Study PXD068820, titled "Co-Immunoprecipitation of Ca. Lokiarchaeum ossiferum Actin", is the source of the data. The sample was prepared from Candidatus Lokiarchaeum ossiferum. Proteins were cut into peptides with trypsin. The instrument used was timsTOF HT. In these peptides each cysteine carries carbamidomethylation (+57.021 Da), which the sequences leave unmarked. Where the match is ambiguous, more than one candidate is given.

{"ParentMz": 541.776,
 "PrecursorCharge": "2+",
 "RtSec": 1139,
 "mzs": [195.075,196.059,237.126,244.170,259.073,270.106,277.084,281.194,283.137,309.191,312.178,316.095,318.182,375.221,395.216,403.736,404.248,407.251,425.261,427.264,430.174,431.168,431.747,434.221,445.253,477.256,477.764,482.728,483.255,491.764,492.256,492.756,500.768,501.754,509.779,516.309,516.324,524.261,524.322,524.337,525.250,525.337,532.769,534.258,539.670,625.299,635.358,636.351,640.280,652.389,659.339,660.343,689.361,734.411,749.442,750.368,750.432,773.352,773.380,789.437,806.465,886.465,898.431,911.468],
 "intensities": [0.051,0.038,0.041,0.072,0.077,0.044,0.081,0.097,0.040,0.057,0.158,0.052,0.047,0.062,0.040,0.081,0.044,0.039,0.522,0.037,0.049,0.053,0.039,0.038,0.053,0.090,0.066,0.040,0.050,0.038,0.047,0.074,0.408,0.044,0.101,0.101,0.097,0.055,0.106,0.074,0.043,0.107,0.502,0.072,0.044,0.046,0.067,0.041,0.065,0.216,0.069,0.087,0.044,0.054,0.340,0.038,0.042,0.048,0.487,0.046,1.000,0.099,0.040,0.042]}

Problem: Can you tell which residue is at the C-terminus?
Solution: Arginine, written R.

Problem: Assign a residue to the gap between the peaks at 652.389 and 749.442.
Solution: Gap of 97.053 observed, consistent with residue mass 97.053 for proline (P).

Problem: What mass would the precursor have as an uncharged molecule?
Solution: 1081.537 Da, from (m/z − 1.00728) × 2.

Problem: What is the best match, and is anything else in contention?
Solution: EM[Oxidation]GPQVIHR
Chance of being right: 99%
Other possibilities: none

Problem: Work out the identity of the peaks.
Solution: y2 at 312.178 | y3 at 425.261 | y4 at 524.337 | y5 at 652.389 | y6 at 749.442 | y6 2+ at 375.221 | y7 at 806.465 | y7 2+ at 403.736 | y8 2+ at 477.256 | b2 at 277.084 | y3-H2O at 407.251 | y5-NH3 at 635.358 | y5-NH3 2+ at 318.182 | y7-NH3 at 789.437 | y7-NH3 2+ at 395.216 | y8-CH4SO 2+ at 445.253 | b2-H2O at 259.073 | b3-H2O at 316.095 | b6-H2O at 640.280 | prec-CH4SO 2+ at 509.779 | prec-H2O 2+ at 532.769 | int M[Oxidation]GPQ at 430.174